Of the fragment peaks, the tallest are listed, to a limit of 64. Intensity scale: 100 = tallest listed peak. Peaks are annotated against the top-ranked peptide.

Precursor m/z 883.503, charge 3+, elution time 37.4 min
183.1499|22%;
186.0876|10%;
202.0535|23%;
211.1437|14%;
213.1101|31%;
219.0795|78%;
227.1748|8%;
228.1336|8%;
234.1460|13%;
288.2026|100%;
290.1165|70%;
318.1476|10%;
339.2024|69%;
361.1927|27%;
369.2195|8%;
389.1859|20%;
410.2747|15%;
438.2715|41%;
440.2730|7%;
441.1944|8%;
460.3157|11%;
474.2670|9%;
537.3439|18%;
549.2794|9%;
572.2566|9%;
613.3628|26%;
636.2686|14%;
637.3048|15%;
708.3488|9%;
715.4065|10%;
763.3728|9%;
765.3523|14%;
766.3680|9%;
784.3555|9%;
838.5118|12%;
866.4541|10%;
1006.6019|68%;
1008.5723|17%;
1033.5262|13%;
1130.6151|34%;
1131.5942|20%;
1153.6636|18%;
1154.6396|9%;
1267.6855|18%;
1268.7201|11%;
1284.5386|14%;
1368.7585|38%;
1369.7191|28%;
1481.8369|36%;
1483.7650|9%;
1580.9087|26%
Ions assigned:
  288.2026 y2
  613.3628 y5
  838.5118 y7
  1006.6019 y9
  1153.6636 y10
  1368.7585 y12
  1481.8369 y13
  1580.9087 y14
  219.0795 b2
  290.1165 b3
  389.1859 b4
  438.2715 b5-CH4SO
  183.1499 PL-CO internal
  211.1437 PL internal
  228.1336 QV internal
  318.1476 M[+15.9949]AV internal
  339.2024 PLQ internal
Peptide matches:
  AM[+15.9949]AVLEPLQVVITNFPAPKPLDIR, probability 0.90
Bonds covered: 11 of 23
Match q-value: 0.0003
Species: Mus musculus

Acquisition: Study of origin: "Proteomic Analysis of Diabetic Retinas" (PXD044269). The specimen is from Mus musculus. Experimental condition: strain: C57BL/6J; material: retina; extract: global proteome (no glycan enrichment). The protease here was trypsin. Instrument of acquisition: LTQ Orbitrap Velos.